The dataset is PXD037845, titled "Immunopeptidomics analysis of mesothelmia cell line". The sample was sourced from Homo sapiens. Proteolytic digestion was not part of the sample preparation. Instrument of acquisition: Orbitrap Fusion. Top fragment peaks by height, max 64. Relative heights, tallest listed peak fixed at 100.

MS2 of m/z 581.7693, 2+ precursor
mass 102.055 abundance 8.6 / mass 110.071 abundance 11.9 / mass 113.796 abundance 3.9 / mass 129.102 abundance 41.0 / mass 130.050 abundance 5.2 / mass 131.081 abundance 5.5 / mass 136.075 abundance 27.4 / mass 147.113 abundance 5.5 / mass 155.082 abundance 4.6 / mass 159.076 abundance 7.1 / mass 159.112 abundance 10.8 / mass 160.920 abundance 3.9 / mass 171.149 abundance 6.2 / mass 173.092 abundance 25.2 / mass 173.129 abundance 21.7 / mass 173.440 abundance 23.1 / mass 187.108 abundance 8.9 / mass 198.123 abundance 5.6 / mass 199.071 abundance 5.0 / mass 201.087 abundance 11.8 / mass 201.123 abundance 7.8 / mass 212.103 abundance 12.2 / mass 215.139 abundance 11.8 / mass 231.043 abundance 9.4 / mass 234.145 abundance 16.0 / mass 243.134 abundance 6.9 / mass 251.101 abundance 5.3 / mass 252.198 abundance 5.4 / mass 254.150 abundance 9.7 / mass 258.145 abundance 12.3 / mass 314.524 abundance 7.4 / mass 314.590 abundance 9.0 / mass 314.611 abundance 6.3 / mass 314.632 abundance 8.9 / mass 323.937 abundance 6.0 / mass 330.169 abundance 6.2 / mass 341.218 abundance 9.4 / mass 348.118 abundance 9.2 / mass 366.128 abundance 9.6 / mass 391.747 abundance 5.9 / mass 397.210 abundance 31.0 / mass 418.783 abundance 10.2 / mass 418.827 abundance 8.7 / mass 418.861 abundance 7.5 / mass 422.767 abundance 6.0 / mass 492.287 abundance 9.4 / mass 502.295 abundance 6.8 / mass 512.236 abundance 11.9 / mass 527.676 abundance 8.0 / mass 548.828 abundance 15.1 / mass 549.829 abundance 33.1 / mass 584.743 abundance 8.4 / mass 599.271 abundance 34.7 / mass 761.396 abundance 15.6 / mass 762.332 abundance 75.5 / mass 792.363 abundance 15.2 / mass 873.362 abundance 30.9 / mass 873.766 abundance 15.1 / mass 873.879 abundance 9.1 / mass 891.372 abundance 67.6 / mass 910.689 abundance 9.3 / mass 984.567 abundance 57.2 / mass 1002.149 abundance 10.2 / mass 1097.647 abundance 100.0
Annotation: y1 +K 147.113, y2 +S 234.145, y3 +Y 397.210, y4 +D 512.236, y5 +S 599.271, y6 +Y 762.332, y7 +E 891.372, b2 +AS 159.076, y1-H2O 129.102, y7-H2O 873.362, b3-H2O 254.150, a2 131.081, internal-SLE 330.169, internal-YSD-H2O 348.118, internal-YSD 366.128, immonium E 102.055, immonium Y 136.075
Best candidate: ASLEYSDYSK (99%)
Molecular formula: C51H75N11O20 | Calculated mass: 1161.5190 Da | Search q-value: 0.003 | Organism: Homo sapiens